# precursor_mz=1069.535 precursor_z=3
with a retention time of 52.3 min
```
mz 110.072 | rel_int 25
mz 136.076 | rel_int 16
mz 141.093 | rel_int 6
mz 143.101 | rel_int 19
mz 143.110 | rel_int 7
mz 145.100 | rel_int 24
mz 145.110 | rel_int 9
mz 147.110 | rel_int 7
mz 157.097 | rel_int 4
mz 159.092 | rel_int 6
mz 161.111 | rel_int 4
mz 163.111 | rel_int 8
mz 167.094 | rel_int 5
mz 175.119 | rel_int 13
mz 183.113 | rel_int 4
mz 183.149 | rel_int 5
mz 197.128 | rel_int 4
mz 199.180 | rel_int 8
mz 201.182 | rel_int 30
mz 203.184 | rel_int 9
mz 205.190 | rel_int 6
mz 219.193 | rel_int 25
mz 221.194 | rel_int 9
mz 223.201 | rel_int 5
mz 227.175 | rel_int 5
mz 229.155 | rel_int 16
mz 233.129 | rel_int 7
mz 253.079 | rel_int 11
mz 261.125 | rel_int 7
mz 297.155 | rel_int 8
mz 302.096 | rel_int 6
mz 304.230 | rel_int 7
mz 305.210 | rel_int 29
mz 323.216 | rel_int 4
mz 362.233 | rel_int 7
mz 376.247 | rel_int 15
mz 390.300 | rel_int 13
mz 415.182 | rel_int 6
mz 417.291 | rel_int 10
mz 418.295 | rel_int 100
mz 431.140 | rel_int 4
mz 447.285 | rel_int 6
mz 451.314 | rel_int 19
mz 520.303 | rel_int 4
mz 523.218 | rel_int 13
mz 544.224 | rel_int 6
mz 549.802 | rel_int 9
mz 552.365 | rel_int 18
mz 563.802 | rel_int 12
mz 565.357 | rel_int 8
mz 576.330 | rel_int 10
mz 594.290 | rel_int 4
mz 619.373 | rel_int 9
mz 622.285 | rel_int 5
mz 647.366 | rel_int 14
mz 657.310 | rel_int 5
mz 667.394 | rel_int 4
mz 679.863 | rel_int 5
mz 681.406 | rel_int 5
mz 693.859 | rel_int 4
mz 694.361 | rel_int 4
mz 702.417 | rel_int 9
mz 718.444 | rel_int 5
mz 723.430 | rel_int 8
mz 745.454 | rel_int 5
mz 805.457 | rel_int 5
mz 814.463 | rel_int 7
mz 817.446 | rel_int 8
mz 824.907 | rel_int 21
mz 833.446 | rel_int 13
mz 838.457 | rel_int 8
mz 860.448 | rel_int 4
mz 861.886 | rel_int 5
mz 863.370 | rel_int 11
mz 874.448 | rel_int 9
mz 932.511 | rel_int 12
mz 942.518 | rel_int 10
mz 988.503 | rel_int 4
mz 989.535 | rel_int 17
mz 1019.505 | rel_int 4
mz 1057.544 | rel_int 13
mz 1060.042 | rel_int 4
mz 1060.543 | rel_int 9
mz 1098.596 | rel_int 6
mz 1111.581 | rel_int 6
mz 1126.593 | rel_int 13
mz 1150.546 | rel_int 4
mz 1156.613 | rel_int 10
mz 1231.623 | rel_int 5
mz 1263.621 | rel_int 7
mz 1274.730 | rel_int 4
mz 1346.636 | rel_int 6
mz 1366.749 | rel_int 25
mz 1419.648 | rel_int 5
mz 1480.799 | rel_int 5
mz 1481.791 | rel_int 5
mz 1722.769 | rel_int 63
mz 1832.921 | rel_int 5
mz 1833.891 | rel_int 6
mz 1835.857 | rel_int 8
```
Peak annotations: y1 = 451.314, y2 = 552.365, y3 = 667.394, y4 = 814.463, y8 = 1231.623, y9 = 1346.636, b1 = 376.247, b2 = 447.285, b3 = 576.330, b4 = 647.366, b5 = 833.446, b6 = 932.511, b7 = 989.535, b8 = 1126.593, b8²⁺ = 563.802, b10²⁺ = 693.859, b12²⁺ = 824.907, b13²⁺ = 874.448, b15²⁺ = 988.503, a4 = 619.373, a8 = 1098.596, internal PYFD = 523.218, internal PYFDV = 622.285, imm(H) = 110.072, imm(Y) = 136.076, imm(W) = 159.092, intact tag = 305.210, b10²⁺ 13C = 694.361
Peptide candidates:
1. (+304.21)-AAEAWVGHPYFDVIDNSTDFDTK(+304.21) (99%)
Molecular formula: C132[13C]14H212N34[15N]2O45
Matched intensity: 31%
Bond coverage: 17 of 22
Measured neutral mass: 3205.583 Da
Order not shown by the fragments: P9-Y10, F11-D12, N16-D19
Likely interfering peptide: (+304.21)-IPC(+57.02)SDLMSDDITEALR [z=2] - y1 = 175.119, y6 = 702.417, y7 = 817.446, y9 = 1019.505, y10 = 1150.546, y11 = 1263.621, y15 = 1722.769

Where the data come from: The sample comes from Penaeus vannamei. Recorded for this sample: material: hepatopancreas; treatment: white spot syndrome virus infection; time: 12 h post infection. Protease for the digest: trypsin. Tandem mass spectra were obtained on Q Exactive HF.